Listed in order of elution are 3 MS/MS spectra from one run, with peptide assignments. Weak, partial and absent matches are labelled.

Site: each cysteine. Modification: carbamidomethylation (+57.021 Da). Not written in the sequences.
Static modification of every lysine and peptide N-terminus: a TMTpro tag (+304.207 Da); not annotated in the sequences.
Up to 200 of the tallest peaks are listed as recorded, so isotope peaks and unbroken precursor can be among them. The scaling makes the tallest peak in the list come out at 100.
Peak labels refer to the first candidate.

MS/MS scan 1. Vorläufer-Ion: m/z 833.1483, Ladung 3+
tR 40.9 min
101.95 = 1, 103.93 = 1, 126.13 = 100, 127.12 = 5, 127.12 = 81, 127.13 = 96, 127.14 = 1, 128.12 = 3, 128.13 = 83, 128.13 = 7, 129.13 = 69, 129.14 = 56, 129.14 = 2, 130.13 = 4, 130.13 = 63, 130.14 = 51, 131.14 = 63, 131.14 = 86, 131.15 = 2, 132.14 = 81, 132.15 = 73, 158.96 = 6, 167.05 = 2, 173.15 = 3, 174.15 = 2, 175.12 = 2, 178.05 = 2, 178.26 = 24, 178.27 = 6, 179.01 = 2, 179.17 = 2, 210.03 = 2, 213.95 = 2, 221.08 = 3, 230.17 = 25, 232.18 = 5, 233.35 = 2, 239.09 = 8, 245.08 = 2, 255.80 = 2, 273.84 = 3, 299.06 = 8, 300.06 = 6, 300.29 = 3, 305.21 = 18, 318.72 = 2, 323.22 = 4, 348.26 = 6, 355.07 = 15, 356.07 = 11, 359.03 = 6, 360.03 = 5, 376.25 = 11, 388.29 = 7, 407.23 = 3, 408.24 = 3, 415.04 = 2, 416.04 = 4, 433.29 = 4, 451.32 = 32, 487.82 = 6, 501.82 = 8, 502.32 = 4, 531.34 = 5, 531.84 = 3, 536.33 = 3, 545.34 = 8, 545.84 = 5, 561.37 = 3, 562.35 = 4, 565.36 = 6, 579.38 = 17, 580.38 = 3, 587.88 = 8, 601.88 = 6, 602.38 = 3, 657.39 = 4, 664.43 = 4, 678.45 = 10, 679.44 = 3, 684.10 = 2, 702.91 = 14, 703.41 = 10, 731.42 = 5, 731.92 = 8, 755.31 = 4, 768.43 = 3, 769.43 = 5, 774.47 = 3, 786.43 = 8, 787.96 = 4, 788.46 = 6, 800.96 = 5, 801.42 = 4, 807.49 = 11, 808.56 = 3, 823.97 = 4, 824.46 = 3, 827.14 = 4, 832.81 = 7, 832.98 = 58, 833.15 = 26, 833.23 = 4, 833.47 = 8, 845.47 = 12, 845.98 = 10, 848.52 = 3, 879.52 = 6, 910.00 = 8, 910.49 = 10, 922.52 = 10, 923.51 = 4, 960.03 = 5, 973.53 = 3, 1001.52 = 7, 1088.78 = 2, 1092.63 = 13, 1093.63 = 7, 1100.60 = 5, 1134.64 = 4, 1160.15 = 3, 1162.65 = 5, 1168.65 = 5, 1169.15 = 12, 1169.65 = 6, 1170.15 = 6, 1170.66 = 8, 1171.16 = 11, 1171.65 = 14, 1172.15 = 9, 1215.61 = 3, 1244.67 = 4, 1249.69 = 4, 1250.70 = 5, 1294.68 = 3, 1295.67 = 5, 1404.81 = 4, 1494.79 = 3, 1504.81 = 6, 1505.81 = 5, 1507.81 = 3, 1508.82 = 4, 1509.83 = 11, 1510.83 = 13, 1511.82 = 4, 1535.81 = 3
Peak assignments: reporter ion at 126.13, reporter ion at 127.12, reporter ion at 127.12, reporter ion at 127.13, reporter ion at 127.14, reporter ion at 128.12, reporter ion at 128.13, reporter ion at 128.13, reporter ion at 129.13, reporter ion at 129.14, reporter ion at 129.14, reporter ion at 130.13, reporter ion at 130.13, reporter ion at 130.14, reporter ion at 131.14, reporter ion at 131.14, reporter ion at 131.15, reporter ion at 132.14, reporter ion at 132.15, tag ion at 305.21, a1 at 348.26, b1 at 376.25, b3++ at 433.29, y1 at 451.32, b4++ at 501.82, b4++ iso1 at 502.32, b5-H2O++ at 536.33, b5++ at 545.34, b5++ iso1 at 545.84, y2-H2O at 561.37, y2-NH3 at 562.35, y2 at 579.38, y2 iso1 at 580.38, b6++ at 601.88, b6++ iso1 at 602.38, y3 at 678.45, b8++ at 702.91, b8++ iso1 at 703.41, b9++ at 731.42, b9++ iso1 at 731.92, b10++ at 787.96, b10++ iso1 at 788.46, y4 at 807.49, b2 at 808.56, precursor-NH3+++ at 827.14, precursor+++ at 832.81, precursor+++ iso1 at 833.15, b11++ at 845.47, b11++ iso1 at 845.98, b12++ at 910.00, b12++ iso1 at 910.49, y5 at 922.52, y5 iso1 at 923.51, y7 at 1092.63, y7 iso1 at 1093.63, y9 at 1294.68, b8 at 1404.81, y11 at 1494.79
Possible identities:
  AKGHSLSDGLDEVQK picked at isotope +1 - 99%
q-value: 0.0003
Protein: Metaxin-2 (Mtx2, O88441)
Order not fixed by the main ion series: S7-D8

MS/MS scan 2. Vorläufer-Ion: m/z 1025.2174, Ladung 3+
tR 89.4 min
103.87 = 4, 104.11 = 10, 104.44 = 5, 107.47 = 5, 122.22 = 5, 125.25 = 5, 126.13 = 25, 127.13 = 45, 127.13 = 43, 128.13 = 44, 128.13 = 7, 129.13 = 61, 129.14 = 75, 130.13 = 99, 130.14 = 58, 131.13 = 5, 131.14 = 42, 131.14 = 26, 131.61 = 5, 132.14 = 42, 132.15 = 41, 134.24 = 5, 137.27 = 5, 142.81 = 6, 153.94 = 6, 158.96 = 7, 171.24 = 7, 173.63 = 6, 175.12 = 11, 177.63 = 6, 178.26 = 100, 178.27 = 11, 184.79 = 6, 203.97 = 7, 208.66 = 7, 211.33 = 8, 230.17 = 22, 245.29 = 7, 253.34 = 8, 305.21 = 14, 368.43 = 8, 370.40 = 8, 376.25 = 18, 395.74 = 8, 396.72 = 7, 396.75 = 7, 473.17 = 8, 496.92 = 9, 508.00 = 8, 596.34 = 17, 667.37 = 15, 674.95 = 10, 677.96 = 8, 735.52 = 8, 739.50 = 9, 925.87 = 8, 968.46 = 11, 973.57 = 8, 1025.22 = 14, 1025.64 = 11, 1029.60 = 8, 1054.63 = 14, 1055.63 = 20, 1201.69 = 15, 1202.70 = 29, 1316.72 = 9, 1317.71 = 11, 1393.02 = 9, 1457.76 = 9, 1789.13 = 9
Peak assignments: reporter ion at 126.13, reporter ion at 127.13, reporter ion at 127.13, reporter ion at 128.13, reporter ion at 128.13, reporter ion at 129.13, reporter ion at 129.14, reporter ion at 130.13, reporter ion at 130.14, reporter ion at 131.13, reporter ion at 131.14, reporter ion at 131.14, reporter ion at 132.14, reporter ion at 132.15, y1 at 175.12, tag ion at 305.21, b1 at 376.25, b3 at 596.34, b4 at 667.37, b7 at 968.46, y10 at 1054.63, y10 iso1 at 1055.63, y11 at 1201.69, y11 iso1 at 1202.70, y12 at 1316.72
Possible identities:
  AGYAGEDCPKVDFPTAIGVVLER picked at isotope +1 - 90%
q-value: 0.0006
Protein: Actin-like protein 6A (Actl6a, Q9Z2N8)
Order not fixed by the main ion series: G2-Y3, G5-D7, C8-V11, P14-E22

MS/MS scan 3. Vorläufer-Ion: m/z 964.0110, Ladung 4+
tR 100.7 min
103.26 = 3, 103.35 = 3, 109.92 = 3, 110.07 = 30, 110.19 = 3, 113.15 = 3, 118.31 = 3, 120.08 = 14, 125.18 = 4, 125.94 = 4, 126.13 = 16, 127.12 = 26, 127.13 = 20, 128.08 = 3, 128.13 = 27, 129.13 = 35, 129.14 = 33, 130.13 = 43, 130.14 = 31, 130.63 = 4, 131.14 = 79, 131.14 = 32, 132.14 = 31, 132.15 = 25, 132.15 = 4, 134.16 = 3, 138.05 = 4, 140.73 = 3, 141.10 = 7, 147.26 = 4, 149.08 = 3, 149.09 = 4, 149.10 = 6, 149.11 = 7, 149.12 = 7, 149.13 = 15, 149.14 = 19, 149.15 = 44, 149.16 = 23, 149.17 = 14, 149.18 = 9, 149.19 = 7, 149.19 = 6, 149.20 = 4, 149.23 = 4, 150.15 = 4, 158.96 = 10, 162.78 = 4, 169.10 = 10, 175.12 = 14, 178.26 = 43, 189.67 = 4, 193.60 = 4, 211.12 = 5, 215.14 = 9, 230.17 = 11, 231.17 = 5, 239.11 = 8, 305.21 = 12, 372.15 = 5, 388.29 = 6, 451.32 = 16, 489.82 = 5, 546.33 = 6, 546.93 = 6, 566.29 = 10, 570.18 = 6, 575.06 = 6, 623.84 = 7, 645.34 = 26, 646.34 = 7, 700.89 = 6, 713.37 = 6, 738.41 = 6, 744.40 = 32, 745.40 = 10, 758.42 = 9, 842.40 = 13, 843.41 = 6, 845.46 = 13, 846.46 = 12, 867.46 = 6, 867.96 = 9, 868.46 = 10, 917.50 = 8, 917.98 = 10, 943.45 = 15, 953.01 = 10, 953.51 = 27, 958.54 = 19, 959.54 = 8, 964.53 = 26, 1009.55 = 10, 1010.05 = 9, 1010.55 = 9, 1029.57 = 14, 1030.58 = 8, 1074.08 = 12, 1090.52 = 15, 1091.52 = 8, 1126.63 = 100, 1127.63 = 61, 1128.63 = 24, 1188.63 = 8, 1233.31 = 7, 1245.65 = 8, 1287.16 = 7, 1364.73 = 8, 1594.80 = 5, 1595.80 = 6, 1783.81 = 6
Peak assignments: imm. H at 110.07, imm. F at 120.08, reporter ion at 126.13, reporter ion at 127.12, reporter ion at 127.13, reporter ion at 128.13, reporter ion at 129.13, reporter ion at 129.14, reporter ion at 130.13, reporter ion at 130.14, reporter ion at 131.14, reporter ion at 131.14, reporter ion at 132.14, reporter ion at 132.15, reporter ion at 132.15, internal PA-CO at 141.10, internal PA at 169.10, y1 at 175.12, internal TH-CO at 211.12, internal TH at 239.11, tag ion at 305.21, b2 at 566.29, y11-NH3++ at 623.84, y5 at 645.34, y5 iso1 at 646.34, b3 at 713.37, y6 at 758.42, b4 at 842.40, b4 iso1 at 843.41, y7 at 845.46, y7 iso1 at 846.46, b9++ at 867.96, b9++ iso1 at 868.46, b10++ at 917.50, b5 at 943.45, b11++ at 953.01, y8 at 958.54, y8 iso1 at 959.54, b12++ at 1009.55, b12++ iso1 at 1010.05, b12++ iso2 at 1010.55, y9 at 1029.57, y9 iso1 at 1030.58, b6 at 1090.52, b6 iso1 at 1091.52, y10 at 1126.63, y10 iso1 at 1127.63, y10 iso2 at 1128.63, b17-NH3++ at 1287.16, y12 at 1364.73, y14 at 1594.80, y14 iso1 at 1595.80
Possible identities:
  TCFETFPDKVAIQLN(+0.98)DTHPALSIPELMR - 45%
  TCFETFPDKVAIQLNDTHPALSIPELMR picked at isotope +1 - 30%
  TCFETFPDKVAIQ(+0.98)LNDTHPALSIPELMR - 10%
A deamidated peptide is hard to tell from a heavier isotope of the unmodified one.
Protein: Glycogen phosphorylase, brain form (Pygb, Q8CI94)

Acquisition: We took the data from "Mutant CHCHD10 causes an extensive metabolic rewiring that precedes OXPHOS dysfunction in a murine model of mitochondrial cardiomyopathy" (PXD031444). Source organism: Mus musculus. Proteolysis: trypsin. MS instrument: Orbitrap Fusion Lumos | fragmentation: HCD.